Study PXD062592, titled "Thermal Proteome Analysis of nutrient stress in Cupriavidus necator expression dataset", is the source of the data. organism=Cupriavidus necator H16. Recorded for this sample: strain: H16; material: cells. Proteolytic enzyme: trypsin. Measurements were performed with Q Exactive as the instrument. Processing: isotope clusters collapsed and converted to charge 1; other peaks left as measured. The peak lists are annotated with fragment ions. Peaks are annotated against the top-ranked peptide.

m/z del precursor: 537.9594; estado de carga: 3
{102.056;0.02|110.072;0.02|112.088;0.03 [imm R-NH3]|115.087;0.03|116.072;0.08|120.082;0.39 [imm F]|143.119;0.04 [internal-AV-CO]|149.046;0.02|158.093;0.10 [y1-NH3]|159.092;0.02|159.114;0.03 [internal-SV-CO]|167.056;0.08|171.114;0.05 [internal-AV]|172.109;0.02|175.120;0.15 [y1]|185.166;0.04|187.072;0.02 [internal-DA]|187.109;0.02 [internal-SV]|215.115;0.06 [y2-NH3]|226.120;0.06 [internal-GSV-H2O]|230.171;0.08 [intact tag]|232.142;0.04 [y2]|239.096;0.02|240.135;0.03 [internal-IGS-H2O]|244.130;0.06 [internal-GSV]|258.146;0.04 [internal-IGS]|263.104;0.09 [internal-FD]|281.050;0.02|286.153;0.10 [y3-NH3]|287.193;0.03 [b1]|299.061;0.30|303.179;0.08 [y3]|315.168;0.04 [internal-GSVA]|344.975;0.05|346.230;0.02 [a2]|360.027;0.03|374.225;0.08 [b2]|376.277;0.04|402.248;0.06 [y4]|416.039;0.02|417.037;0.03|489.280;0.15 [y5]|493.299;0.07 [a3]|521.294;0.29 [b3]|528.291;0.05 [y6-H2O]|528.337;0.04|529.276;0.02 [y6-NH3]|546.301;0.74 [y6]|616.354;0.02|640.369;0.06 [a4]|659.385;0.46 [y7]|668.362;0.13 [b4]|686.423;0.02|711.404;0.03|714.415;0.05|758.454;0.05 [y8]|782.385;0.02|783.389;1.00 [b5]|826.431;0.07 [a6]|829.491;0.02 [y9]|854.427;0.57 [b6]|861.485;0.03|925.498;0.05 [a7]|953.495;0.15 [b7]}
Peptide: [+229.1629]-GSFFDAVIGSVAGR [99%]
PTMs: a TMT 6/10/11-plex tag on the N-terminus | Chemical formula: C70[13C]4H115N18[15N]O21 | Calculated monoisotopic mass: 1610.8619 Da | Error: -3.5 ppm | Explained intensity: 84% | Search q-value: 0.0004 | Precursor neutral mass: 1610.856 Da